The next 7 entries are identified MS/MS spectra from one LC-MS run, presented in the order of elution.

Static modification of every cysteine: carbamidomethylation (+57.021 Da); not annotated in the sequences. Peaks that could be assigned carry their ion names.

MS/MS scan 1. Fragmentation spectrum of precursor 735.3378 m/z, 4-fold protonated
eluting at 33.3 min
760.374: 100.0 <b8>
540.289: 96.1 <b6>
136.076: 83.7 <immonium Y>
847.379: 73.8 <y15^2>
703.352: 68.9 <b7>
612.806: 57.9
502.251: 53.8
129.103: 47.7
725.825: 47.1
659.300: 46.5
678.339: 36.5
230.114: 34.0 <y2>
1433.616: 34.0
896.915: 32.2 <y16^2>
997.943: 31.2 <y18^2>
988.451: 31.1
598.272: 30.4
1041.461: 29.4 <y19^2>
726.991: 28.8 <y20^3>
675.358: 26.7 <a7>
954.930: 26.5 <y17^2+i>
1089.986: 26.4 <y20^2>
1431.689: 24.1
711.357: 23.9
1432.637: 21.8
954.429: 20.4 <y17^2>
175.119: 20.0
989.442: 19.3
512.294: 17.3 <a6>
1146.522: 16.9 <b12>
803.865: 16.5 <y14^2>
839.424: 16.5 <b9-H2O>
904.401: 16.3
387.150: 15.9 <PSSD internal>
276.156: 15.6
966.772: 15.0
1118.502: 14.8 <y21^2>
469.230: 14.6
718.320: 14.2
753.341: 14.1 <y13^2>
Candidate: RTGGPAYGPSSDVSTASETESEKREEPN, probability 0.90
PTMs: none
Monoisotopic mass: 2937.3224 Da
Explained intensity: 58%
Bond coverage: 11 of 27
Protein's organism: Homo sapiens
Measured neutral mass: 2937.322 Da
Stretches of unproven order: R1-A6, A16-E26, P27-N28

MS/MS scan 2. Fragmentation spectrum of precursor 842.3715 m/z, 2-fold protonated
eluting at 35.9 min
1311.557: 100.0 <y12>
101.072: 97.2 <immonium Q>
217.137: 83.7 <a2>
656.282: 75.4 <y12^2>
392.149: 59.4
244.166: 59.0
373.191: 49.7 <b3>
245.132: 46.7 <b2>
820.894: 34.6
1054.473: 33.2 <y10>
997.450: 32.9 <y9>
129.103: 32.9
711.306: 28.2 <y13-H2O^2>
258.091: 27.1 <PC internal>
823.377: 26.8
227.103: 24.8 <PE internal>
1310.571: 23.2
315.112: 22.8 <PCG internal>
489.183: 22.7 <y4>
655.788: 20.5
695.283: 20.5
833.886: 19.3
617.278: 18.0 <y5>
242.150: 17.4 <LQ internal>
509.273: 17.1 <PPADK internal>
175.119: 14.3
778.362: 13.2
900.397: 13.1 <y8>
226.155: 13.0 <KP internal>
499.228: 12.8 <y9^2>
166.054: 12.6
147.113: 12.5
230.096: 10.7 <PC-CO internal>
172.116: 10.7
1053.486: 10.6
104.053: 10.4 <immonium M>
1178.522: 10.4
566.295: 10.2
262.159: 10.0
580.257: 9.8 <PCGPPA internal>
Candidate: MLQPCGPPADKPEEN[+0.9840], probability 0.99
PTMs: deamidation on N15
Monoisotopic mass: 1682.7280 Da
Explained intensity: 66%
Bond coverage: 7 of 14
Protein's organism: Homo sapiens
Measured neutral mass: 1682.728 Da
Stretches of unproven order: M1-L2, P4-C5, P8-D10, P12-N15

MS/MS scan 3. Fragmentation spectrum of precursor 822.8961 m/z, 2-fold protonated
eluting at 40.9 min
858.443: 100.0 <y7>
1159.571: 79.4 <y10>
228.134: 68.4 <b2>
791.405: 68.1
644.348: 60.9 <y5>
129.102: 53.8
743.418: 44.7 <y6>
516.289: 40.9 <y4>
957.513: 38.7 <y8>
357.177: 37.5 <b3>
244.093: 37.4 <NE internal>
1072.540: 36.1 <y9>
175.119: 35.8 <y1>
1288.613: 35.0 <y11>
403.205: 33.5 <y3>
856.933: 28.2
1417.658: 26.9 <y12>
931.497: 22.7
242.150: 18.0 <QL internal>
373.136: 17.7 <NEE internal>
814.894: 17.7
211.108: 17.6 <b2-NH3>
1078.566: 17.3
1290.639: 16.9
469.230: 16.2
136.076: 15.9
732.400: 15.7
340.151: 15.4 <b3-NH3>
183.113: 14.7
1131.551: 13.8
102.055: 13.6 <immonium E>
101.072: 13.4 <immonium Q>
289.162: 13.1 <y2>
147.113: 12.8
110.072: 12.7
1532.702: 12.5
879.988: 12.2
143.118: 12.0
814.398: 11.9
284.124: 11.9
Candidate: INEESDVDVQLNNR, probability 0.99
PTMs: none
Monoisotopic mass: 1643.7751 Da
Explained intensity: 67%
Bond coverage: 12 of 13
Protein's organism: Homo sapiens
Measured neutral mass: 1643.778 Da
Stretches of unproven order: I1-N2

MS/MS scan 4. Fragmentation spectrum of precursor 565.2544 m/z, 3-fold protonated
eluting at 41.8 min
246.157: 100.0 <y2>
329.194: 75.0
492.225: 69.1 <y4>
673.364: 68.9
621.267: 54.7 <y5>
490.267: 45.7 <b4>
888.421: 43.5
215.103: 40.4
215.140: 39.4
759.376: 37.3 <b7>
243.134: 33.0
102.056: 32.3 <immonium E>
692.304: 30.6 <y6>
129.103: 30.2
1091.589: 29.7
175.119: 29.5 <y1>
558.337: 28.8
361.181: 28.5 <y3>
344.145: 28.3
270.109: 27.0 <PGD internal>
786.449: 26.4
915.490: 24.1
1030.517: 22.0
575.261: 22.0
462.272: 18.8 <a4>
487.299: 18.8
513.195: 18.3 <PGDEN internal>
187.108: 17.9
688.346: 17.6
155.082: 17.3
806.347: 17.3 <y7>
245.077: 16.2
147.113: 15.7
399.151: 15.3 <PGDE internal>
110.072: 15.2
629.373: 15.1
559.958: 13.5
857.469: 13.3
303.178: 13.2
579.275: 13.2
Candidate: KFDVPGDENAEMDAR, probability 0.99
PTMs: none
Monoisotopic mass: 1692.7413 Da
Explained intensity: 43%
Bond coverage: 9 of 14
Protein's organism: Homo sapiens
Measured neutral mass: 1692.741 Da
Stretches of unproven order: K1-V4, P5-D7
Likely interfering peptide: VDEIDAAIQR (2+), giving b2 = 215.103; y2 = 303.178; b3 = 344.145; y4 = 487.299; y5 = 558.337; y6 = 673.364; y7 = 786.449; y8 = 915.490; y9 = 1030.517

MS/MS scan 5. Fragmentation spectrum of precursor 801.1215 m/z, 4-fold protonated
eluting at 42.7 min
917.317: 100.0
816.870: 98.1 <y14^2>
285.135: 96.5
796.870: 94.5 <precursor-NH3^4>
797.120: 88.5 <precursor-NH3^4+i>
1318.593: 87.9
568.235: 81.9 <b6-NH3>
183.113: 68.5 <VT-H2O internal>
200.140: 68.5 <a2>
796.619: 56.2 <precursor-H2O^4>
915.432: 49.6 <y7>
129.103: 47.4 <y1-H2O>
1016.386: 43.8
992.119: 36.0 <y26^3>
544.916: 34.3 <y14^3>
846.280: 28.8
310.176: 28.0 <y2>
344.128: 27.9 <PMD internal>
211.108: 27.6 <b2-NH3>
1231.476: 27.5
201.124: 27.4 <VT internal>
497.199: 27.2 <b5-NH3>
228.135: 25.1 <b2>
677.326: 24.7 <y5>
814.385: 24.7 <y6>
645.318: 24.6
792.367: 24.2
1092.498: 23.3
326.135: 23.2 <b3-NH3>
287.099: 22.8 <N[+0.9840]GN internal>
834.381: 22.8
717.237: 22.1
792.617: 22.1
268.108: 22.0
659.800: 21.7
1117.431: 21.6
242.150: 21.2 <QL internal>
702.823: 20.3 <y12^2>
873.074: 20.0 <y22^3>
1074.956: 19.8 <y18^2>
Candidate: QVN[+0.9840]GNAVQLKEEEEPMDTSSVTHTEHYK, probability 0.85
PTMs: deamidation on N3
Monoisotopic mass: 3200.4568 Da
Explained intensity: 64%
Bond coverage: 9 of 27
Protein's organism: Homo sapiens
Measured neutral mass: 3200.457 Da
Stretches of unproven order: Q1-V2, N3-A6, V7-K10, P15-M16, D17-V21, T24-H26, Y27-K28

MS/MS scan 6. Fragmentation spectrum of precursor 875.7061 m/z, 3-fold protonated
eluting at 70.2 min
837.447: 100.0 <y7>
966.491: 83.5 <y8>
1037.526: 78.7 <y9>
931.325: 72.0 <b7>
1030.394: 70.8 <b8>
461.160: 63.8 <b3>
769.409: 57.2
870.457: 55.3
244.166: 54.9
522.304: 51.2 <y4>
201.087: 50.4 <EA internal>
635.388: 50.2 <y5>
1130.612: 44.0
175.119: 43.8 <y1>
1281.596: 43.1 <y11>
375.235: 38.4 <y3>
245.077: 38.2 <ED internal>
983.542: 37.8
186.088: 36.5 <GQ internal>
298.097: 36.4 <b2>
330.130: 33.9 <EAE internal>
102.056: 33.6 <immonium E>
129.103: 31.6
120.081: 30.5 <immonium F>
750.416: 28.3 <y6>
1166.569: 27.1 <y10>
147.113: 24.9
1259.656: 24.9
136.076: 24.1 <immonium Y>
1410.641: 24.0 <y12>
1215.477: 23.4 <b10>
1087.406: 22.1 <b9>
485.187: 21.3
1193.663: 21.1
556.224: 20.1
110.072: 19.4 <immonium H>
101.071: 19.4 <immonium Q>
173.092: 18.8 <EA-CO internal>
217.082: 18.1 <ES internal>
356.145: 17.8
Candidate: CHYPEDEVGQEDEAESDIFSIR, probability 0.99
PTMs: only the fixed ones
Monoisotopic mass: 2624.0973 Da
Explained intensity: 74%
Bond coverage: 16 of 21
Protein's organism: Homo sapiens
Measured neutral mass: 2624.096 Da
Stretches of unproven order: C1-H2, P4-E7, S20-I21

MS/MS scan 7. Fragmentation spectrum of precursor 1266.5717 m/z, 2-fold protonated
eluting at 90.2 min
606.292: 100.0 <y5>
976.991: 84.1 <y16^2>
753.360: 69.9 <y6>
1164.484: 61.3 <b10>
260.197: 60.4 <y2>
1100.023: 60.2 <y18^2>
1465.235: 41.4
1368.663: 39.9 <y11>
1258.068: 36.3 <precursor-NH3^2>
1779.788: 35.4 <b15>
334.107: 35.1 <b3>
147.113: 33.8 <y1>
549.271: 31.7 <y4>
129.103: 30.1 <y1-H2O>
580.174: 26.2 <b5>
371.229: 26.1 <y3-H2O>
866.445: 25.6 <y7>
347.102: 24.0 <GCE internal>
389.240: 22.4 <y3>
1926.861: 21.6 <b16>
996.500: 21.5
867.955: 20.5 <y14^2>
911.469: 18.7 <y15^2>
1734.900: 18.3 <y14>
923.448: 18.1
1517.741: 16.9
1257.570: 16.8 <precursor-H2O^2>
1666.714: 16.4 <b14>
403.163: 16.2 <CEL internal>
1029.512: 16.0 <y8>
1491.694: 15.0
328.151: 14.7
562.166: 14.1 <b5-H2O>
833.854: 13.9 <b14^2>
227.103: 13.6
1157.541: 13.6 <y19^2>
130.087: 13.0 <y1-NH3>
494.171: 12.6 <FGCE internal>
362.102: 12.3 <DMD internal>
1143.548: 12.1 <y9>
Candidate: SMDMDMSPLRPQNYLFGCELK, probability 0.99
PTMs: only the fixed ones
Monoisotopic mass: 2531.1317 Da
Explained intensity: 88%
Bond coverage: 15 of 20
Protein's organism: Homo sapiens
Measured neutral mass: 2531.129 Da
Stretches of unproven order: S1-M2, M4-D5, P8-R10, P11-Q12

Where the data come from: The sample analysed here came from Homo sapiens. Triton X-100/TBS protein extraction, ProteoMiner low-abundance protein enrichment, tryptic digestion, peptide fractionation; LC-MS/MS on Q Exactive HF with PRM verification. Conditions of this sample: material: bladder tissue; method: LC-MS/MS, Q Exactive HF. Fragmentation mode: HCD.